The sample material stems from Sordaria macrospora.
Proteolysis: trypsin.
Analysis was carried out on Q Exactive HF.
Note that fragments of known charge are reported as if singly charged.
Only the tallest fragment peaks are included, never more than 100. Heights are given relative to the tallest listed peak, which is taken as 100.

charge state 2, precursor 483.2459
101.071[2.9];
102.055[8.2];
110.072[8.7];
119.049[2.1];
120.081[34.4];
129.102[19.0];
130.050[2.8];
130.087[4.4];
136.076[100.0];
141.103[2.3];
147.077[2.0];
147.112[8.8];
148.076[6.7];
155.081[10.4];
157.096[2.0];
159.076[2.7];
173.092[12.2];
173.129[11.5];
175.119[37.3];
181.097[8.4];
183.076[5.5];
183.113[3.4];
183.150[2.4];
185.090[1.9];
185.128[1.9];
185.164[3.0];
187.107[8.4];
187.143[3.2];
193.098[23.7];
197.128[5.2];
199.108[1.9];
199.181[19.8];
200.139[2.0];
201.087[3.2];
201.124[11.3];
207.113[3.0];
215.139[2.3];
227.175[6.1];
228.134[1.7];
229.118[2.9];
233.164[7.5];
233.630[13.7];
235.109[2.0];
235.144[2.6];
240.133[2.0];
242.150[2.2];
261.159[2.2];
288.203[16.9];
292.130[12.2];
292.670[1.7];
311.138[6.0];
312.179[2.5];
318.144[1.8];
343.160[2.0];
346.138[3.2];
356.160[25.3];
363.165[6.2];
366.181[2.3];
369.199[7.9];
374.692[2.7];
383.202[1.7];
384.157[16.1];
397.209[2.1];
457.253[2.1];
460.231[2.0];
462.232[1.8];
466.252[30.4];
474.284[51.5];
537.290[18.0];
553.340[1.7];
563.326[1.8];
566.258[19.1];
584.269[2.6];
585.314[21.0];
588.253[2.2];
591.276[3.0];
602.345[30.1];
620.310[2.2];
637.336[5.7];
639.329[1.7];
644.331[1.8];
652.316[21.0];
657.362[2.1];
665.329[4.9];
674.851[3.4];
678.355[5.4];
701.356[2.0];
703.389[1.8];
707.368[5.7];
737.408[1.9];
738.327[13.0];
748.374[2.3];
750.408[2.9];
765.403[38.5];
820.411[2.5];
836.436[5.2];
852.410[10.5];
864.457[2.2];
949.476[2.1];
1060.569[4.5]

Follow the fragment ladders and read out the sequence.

For the precursor at m/z 483.2459 in charge state 2+, the neutral mass is 964.477 Da.

y series read C-terminus first; origin at water plus a proton (19.018):
y1 175.119: +156.101 = R
y2 288.203: +113.084 = L/I
y3 474.284: +186.081 = W
y4 602.345: +128.061 = Q
y5 765.403: +163.058 = Y
y6 836.436: +71.033 = A
From the end of the y ladder to the whole peptide (MH+): 129.05 = E

Peptide matched to the spectrum: EAYQWLR, computed mass 964.477 Da. These steps cannot tell L from I.

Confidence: 0.99
Identified fragments:
m/z 101.071: imm. Q
m/z 102.055: a1
m/z 136.076: imm. Y
m/z 173.092: a2
m/z 175.119: y1
m/z 183.076: b2-H2O
m/z 201.087: b2
m/z 288.203: y2
m/z 346.138: b3-H2O
m/z 363.165: AYQ internal
m/z 374.692: y5-NH3²⁺
m/z 383.202: y5²⁺
m/z 457.253: y3-NH3
m/z 474.284: y3
m/z 585.314: y4-NH3
m/z 602.345: y4
m/z 748.374: y5-NH3
m/z 765.403: y5
m/z 836.436: y6